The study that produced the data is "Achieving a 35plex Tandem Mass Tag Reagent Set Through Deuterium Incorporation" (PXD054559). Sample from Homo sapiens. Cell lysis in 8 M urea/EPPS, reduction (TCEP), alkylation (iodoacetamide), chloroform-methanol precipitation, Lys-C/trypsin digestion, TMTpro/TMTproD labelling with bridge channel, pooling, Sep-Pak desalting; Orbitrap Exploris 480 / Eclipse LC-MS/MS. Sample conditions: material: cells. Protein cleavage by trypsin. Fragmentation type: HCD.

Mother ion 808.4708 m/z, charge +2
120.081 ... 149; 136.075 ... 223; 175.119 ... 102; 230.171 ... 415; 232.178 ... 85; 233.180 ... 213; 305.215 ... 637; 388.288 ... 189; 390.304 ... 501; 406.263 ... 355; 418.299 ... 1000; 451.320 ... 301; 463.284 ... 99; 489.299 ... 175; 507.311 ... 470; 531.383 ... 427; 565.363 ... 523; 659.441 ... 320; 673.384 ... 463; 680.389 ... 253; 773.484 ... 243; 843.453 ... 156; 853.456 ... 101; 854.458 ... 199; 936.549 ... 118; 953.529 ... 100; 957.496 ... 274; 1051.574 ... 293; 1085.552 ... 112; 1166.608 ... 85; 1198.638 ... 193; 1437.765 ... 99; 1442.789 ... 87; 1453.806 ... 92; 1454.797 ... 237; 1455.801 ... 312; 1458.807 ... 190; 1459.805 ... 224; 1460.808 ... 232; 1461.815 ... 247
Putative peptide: (+304.21)-ILQNYDNK(+304.21)
Reliability: almost certain, 99%
Lower-ranked matches: none found
Modified residues: a TMTpro tag on the N-terminus and a TMTpro tag on K8; Chemical formula: C60[13C]14H120N14[15N]4O21; Monoisotopic mass: 1614.9227 Da; Precursor error: +2.7 ppm; Bonds covered: 7 of 7; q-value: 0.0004; Stretches of unproven order: none
Explained peaks:
120.081 ... 149 (?); 136.075 ... 223 (Imm-Y); 175.119 ... 102 (?); 230.171 ... 415 (?); 232.178 ... 85 (?); 233.180 ... 213 (?); 305.215 ... 637 (cleaved tag); 388.288 ... 189 (?); 390.304 ... 501 (a1); 406.263 ... 355 (?); 418.299 ... 1000 (b1); 451.320 ... 301 (y1); 463.284 ... 99 (?); 489.299 ... 175 (?); 507.311 ... 470 (?); 531.383 ... 427 (b2); 565.363 ... 523 (y2); 659.441 ... 320 (b3); 673.384 ... 463 (?); 680.389 ... 253 (y3); 773.484 ... 243 (b4); 843.453 ... 156 (y4); 853.456 ... 101 (?); 854.458 ... 199 (?); 936.549 ... 118 (b5); 953.529 ... 100 (?); 957.496 ... 274 (y5); 1051.574 ... 293 (b6); 1085.552 ... 112 (y6); 1166.608 ... 85 (?); 1198.638 ... 193 (y7); 1437.765 ... 99 (?); 1442.789 ... 87 (?); 1453.806 ... 92 (?); 1454.797 ... 237 (?); 1455.801 ... 312 (?); 1458.807 ... 190 (?); 1459.805 ... 224 (?); 1460.808 ... 232 (?); 1461.815 ... 247 (?)